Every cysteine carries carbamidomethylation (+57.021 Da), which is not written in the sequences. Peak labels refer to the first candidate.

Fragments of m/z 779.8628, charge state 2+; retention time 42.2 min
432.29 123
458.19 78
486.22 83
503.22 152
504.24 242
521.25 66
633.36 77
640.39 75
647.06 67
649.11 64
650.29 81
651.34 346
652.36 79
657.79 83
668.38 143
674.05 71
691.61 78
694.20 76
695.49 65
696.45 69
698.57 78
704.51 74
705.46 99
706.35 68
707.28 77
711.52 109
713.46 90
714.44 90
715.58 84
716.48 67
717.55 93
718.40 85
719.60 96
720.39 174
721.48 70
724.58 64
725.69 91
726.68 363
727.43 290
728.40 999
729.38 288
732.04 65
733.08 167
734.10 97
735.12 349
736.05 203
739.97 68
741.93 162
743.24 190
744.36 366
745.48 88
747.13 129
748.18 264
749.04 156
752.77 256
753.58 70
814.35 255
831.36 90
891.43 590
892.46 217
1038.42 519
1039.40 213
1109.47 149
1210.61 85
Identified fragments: -
Putative IDs: no reliable match
Precursor neutral mass: 1557.711 Da

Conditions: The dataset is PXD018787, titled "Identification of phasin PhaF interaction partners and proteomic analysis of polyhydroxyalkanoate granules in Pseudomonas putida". Sample species: Pseudomonas putida KT2440. Recorded for this sample: strain: KT2440; material: PHA granules; medium: M63 nitrogen-limited minimal medium with 15 mM sodium octanoate; time: 24 hours; extract: sucrose gradient granule isolation. Proteins were proteolysed with trypsin. How were the spectra acquired? On LTQ Orbitrap Velos, using CID. The fragment scans are low resolution (about ±0.5 m/z).